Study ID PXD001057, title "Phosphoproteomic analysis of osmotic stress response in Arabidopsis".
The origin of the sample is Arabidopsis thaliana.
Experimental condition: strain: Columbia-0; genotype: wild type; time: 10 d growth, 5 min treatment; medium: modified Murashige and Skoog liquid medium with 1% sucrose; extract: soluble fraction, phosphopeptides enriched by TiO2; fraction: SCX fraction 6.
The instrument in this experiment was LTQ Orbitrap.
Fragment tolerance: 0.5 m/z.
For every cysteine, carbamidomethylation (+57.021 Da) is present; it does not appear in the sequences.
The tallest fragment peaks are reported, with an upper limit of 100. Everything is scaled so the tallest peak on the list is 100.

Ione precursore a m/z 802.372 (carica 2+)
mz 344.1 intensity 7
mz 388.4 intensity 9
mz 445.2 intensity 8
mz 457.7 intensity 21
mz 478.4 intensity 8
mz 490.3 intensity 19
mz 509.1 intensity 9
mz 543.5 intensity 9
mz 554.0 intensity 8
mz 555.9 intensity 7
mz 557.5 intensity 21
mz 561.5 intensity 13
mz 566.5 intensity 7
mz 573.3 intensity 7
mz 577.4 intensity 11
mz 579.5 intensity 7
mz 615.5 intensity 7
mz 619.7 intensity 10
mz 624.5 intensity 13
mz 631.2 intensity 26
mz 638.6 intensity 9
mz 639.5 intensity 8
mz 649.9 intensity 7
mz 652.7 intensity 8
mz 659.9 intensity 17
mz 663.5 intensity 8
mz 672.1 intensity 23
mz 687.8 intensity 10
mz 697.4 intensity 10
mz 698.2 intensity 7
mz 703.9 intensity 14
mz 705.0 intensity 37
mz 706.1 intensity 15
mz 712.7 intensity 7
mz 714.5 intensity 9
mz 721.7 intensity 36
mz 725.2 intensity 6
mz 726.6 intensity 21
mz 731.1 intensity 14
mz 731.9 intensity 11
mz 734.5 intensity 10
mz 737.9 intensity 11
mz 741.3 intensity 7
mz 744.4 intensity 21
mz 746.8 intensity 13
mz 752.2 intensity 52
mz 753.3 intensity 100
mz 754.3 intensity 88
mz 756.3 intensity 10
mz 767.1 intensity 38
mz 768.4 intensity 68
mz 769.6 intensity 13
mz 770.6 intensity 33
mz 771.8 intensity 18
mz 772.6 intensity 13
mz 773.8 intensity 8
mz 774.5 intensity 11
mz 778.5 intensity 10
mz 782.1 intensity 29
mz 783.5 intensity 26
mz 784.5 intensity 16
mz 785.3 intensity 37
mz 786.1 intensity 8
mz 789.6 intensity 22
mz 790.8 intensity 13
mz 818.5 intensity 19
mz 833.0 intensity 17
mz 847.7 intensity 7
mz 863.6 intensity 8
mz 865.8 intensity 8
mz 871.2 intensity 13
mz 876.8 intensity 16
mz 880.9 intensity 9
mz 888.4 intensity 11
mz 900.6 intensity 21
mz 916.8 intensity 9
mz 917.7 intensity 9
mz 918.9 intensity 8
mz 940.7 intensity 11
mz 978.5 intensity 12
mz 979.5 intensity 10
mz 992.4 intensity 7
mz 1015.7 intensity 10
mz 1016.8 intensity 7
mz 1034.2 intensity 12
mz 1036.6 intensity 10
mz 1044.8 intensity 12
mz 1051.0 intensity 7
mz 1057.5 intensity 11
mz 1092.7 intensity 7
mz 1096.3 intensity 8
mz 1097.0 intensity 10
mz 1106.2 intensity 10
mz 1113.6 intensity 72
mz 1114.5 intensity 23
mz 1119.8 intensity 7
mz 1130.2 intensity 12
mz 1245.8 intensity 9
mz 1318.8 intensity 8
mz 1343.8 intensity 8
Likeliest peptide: MVLFPKS[+79.9663]PS[+79.9663]PVNK
Estimated confidence: very strong
Modifications: phosphorylation on S7 and phosphorylation on S9
Calculated monoisotopic mass: 1602.7282 Da
Backbone bonds with an ion: 6 of 12
Observed mass: 1602.729 Da
Stretches of unproven order: M1-L3, P5-S7, P10-V11, N12-K13
Fragment assignments: 457.7 -> y4, 557.5 -> y9++, 624.5 -> y5, 631.2 -> y10++, 721.7 -> y6, 753.3 -> precursor-H3PO4++, 1015.7 -> y9-H3PO4, 1113.6 -> y9, 1114.5 -> y9 13C, 1119.8 -> a9, 1245.8 -> b11-H3PO4, 1343.8 -> b11